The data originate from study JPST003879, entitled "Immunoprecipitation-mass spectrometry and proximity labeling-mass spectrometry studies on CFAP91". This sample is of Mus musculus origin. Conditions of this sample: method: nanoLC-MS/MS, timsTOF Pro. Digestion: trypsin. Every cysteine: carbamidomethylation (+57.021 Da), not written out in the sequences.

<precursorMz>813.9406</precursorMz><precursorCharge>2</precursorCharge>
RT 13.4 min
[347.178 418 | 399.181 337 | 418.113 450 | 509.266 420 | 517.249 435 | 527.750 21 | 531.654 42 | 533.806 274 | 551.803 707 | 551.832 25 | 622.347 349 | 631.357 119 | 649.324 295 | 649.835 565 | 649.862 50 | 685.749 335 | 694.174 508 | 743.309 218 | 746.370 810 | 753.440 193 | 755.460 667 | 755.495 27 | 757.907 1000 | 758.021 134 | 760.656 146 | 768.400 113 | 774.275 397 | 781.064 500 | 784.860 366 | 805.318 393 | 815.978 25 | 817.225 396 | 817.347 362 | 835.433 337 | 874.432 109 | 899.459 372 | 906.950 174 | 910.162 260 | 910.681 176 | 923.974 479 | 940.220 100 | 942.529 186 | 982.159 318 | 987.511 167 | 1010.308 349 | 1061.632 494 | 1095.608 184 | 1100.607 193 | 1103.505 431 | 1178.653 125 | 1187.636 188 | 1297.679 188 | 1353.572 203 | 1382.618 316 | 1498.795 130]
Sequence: IPTQSLLQDVTGQAR
Match probability: 0.99
Next best: none close
Mods: none
Calculated mass: 1625.8737 Da
Residues the ladder does not order: I1-Q4, T11-R15
What each peak is:
y6+: 631.357
y7+: 746.370
y8+: 874.432
y9+: 987.511
y10+: 1100.607
y11+: 1187.636
b7+: 753.440
b10+: 1095.608
y12-H2O+: 1297.679
y12-NH3++: 649.835
b5-H2O+: 509.266
b6-H2O+: 622.347
b11-H2O+: 1178.653